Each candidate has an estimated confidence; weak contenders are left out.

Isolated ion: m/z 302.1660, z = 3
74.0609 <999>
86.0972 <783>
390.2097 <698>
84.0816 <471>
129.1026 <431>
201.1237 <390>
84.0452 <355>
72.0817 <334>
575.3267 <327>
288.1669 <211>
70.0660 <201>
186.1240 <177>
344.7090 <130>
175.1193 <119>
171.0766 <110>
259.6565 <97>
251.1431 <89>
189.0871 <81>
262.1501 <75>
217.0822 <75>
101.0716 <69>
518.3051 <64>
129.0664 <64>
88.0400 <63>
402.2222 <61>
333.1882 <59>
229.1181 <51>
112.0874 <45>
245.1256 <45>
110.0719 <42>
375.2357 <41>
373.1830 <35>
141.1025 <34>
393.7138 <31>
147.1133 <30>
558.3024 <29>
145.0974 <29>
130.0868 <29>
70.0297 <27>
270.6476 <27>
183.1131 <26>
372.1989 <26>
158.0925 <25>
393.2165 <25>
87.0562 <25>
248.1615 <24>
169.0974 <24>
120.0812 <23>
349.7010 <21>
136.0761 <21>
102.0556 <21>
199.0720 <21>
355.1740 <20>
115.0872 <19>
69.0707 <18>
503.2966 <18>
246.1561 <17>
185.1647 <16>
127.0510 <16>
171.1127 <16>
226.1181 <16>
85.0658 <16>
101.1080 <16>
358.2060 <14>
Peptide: TDLGKGASR (99%)
Modified residues: none | Formula: C36H65N13O14 | Theoretical neutral mass: 903.4774 Da | Bonds covered: 8 of 8 | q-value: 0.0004 | Order not shown by the fragments: none
Annotated peaks: [(74.0609, "a1"), (86.0972, "Imm-L/I"), (390.2097, "y4"), (84.0816, "Imm-K-NH3"), (201.1237, "internal-DL-CO"), (575.3267, "y6"), (288.1669, "y6(2+)"), (186.1240, "internal-GK"), (344.7090, "y7(2+)"), (175.1193, "y1"), (259.6565, "y5(2+)"), (251.1431, "y5-NH3(2+)"), (189.0871, "a2"), (262.1501, "y2"), (217.0822, "b2"), (101.0716, "internal-GA-CO"), (518.3051, "y5"), (129.0664, "internal-GA"), (88.0400, "Imm-D"), (402.2222, "y8(2+)"), (333.1882, "y3"), (229.1181, "internal-DL"), (112.0874, "Imm-R-NH3"), (245.1256, "y2-NH3"), (373.1830, "y4-NH3"), (393.7138, "y8-NH3(2+)"), (558.3024, "y6-NH3"), (372.1989, "y4-H2O"), (158.0925, "y1-NH3"), (393.2165, "y8-H2O(2+)"), (199.0720, "b2-H2O"), (171.1127, "internal-LG"), (101.1080, "Imm-K")]

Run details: Digestion protease: trypsin. Spectra were recorded on Q Exactive HF using HCD fragmentation.